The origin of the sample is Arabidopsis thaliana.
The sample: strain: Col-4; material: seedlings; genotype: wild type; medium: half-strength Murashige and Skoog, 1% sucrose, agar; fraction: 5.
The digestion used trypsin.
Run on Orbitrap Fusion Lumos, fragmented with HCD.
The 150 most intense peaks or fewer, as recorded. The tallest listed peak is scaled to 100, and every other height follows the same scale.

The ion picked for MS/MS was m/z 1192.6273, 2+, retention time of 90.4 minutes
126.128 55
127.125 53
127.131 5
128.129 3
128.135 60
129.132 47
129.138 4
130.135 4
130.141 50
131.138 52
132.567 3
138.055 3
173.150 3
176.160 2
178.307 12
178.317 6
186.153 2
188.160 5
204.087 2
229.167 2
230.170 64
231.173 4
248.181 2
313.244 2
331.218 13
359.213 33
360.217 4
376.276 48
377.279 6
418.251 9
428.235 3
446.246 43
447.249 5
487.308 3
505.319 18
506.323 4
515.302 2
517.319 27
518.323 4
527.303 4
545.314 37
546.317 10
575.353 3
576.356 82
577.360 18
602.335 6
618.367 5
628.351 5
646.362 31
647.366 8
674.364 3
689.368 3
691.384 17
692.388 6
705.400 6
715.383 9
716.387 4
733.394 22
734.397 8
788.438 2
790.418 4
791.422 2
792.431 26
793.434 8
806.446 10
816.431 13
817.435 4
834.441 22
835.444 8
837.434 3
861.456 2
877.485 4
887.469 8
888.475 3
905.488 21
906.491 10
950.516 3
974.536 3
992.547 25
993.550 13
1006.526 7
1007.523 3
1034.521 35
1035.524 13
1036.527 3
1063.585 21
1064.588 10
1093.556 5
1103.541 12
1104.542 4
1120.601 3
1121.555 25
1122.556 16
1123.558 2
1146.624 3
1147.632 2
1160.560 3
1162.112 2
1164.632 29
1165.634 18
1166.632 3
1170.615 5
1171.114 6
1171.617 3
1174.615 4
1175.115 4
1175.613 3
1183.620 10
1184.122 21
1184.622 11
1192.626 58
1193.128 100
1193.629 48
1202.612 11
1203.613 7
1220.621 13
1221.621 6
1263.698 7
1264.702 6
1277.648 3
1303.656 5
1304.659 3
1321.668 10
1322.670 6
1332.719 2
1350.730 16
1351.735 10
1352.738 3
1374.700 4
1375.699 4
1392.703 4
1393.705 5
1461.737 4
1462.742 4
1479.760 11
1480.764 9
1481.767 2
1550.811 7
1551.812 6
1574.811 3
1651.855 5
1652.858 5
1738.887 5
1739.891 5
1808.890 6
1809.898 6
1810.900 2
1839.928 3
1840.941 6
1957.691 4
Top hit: (tmt)-ESVTSTAESVTASLTDAEK(tmt)
Probability correct: 0.99
Other possibilities: none
Bonds covered: 16 of 18 | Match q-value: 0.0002 | Precursor neutral mass: 2383.240 Da | Residues the ladder does not order: A7-E8, S13-L14
Annotation: y1 +K(tmt) (376.276), y2 +E (505.319), y3 +A (576.356), y4 +D (691.384), y5 +T (792.431), y7 +SL (992.547), y8 +A (1063.585), y9 +T (1164.632), y10 +V (1263.698), y11 +S (1350.730), y13 +AE (1550.811), y14 +T (1651.855), y15 +S (1738.887), y16 +T (1839.928), b1 +(tmt)-E (359.213), b2 +S (446.246), b3 +V (545.314), b4 +T (646.362), b5 +S (733.394), b6 +T (834.441), b8 +AE (1034.521), b9 +S (1121.555), b10 +V (1220.621), b11 +T (1321.668), b12 +A (1392.703), b16 (1808.890), y2-H2O (487.308), y7-H2O (974.536), y9-H2O (1146.624), y11-H2O (1332.719), b2-H2O (428.235), b3-H2O (527.303), b4-H2O (628.351), b5-H2O (715.383), b6-H2O (816.431), b7-H2O (887.469), b9-H2O (1103.541), b10-H2O (1202.612), b11-H2O (1303.656), b12-H2O (1374.700), b13-H2O (1461.737), b14-H2O (1574.811), a1 (331.218), a2 (418.251), a3 (517.319), a4 (618.367), a5 (705.400), a6 (806.446), a8 (1006.526), a9 (1093.556), p-H2O++ (1183.620), p-NH3++ (1184.122), p++ (1192.626), tag ion (230.170), tag reporter (126.128), tag reporter (127.125), tag reporter (127.131), tag reporter (128.129), tag reporter (128.135), tag reporter (129.132), tag reporter (129.138), tag reporter (130.135), tag reporter (130.141), tag reporter (131.138), tag ion isotope (231.173), b1 isotope (360.217), y1 isotope (377.279), b2 isotope (447.249), y2 isotope (506.323), a3 isotope (518.323), b3 isotope (546.317), y3 isotope (577.360), b4 isotope (647.366), y4 isotope (692.388), b5-H2O isotope (716.387), b5 isotope (734.397), y5 isotope (793.434), b6-H2O isotope (817.435), b6 isotope (835.444), b7-H2O isotope (888.475), y7 isotope (993.550), a8 isotope (1007.523), b8 isotope (1035.524), b8 2nd isotope (1036.527), y8 isotope (1064.588), b9-H2O isotope (1104.542), b9 isotope (1122.556), b9 2nd isotope (1123.558), y9-H2O isotope (1147.632), y9 isotope (1165.634), y9 2nd isotope (1166.632), p-NH3++ isotope (1184.622), p++ isotope (1193.128), p++ 2nd isotope (1193.629), b10-H2O isotope (1203.613), b10 isotope (1221.621), y10 isotope (1264.702), b11-H2O isotope (1304.659), b11 isotope (1322.670), y11 isotope (1351.735), y11 2nd isotope (1352.738), b12-H2O isotope (1375.699), b12 isotope (1393.705), b13-H2O isotope (1462.742), y13 isotope (1551.812), y14 isotope (1652.858), y15 isotope (1739.891), b16 isotope (1809.898), b16 2nd isotope (1810.900), y16 isotope (1840.941)